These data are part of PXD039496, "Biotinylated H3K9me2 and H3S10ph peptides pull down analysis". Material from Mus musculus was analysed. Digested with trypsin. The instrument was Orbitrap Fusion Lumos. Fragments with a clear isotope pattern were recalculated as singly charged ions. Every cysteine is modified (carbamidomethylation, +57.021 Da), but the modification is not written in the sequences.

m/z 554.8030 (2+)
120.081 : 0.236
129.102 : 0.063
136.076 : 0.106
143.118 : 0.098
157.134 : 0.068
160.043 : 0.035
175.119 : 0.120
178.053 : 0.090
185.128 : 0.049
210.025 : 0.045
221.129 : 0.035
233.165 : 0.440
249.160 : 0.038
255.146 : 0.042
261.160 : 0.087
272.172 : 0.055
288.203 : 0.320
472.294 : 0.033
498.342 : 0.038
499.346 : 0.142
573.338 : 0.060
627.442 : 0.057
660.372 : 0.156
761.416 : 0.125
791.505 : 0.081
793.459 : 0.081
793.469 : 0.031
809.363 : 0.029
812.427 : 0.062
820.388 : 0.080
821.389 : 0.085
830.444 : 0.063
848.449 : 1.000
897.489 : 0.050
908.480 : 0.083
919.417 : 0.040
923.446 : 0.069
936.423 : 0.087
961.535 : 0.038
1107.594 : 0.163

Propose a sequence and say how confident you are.
FISTSTSLPR [0.99]

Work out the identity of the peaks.
imm F at 120.08, y1 at 175.12, a2 at 233.17, y2-NH3 at 255.15, b2 at 261.16, y2 at 272.17, y4 at 472.29, y5 at 573.34, y6 at 660.37, y7 at 761.42, y8-H2O at 830.44, y8 at 848.45, y9 at 961.54

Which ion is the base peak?
The annotation at m/z 848.449 is y8, which stands for the last 8 residues (STSTSLPR), charge 1+.

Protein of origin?
U3 small nucleolar RNA-associated protein 18 homolog (Utp18, Q5SSI6), residues 220 to 229.

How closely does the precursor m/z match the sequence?
Computed m/z 554.8035, giving -0.9 ppm error.

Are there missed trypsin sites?
None were missed.